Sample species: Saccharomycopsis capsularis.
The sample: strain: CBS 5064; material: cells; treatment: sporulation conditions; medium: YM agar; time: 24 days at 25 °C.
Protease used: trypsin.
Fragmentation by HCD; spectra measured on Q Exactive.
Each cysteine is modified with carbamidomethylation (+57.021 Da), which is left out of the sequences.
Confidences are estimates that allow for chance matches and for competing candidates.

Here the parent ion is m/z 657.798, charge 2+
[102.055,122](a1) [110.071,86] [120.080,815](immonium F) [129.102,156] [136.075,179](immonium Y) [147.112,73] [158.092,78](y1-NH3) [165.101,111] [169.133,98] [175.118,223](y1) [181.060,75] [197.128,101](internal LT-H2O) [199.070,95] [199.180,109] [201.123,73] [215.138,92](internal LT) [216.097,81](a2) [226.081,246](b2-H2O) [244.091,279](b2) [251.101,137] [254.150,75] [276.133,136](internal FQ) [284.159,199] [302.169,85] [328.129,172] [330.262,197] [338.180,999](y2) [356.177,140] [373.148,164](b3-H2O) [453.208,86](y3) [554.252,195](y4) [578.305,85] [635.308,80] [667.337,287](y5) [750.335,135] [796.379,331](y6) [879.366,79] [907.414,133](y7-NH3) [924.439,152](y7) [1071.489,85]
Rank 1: ENFQELTDYR - 0.99
Modified residues: none
Molecular formula: C57H83N15O21
Calculated monoisotopic mass: 1313.5888 Da
Matched intensity: 67%
Backbone bonds with an ion: 8 of 9
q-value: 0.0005
Precursor neutral mass: 1313.581 Da